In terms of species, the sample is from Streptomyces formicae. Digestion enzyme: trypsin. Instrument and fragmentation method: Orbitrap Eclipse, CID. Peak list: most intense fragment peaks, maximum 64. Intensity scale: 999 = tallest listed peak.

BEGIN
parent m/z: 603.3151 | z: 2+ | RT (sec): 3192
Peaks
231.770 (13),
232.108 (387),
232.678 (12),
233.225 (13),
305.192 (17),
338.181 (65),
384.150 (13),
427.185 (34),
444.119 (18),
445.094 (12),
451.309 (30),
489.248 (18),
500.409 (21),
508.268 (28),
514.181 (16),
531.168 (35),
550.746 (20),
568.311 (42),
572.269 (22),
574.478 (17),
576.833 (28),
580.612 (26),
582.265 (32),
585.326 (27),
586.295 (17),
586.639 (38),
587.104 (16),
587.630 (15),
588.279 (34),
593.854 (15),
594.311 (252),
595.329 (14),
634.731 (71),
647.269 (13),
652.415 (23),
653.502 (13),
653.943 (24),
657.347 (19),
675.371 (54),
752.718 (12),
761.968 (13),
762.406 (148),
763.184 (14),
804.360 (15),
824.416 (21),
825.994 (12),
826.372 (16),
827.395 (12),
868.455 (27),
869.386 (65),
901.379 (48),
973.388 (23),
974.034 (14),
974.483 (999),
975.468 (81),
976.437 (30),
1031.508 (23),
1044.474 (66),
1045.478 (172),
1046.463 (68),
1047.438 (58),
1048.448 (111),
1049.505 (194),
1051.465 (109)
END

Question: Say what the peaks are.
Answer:
precursor-H2O++: 594.31
b3: 675.37
b4: 762.41
y7: 804.36
b6: 974.48
b7: 1031.51

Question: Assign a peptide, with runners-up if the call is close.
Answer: [TMTpro]-PSWSPDGR
P(correct): 99%